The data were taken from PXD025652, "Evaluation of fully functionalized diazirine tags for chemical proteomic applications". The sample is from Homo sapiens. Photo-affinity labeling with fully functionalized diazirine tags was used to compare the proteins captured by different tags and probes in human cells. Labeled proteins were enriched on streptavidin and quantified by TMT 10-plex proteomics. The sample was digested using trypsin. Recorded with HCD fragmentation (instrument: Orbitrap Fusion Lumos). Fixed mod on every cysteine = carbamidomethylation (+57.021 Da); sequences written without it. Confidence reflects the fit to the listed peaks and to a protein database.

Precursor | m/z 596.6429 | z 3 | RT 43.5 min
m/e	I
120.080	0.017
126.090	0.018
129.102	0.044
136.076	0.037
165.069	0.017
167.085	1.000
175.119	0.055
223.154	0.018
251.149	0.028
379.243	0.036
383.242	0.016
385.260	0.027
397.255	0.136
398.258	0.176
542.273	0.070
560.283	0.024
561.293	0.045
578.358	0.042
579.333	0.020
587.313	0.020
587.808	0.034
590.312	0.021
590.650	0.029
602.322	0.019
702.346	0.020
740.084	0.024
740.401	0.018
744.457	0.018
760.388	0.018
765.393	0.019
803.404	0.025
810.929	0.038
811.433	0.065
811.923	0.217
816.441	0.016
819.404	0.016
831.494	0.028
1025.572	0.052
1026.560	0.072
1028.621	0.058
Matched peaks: none
Best match: none found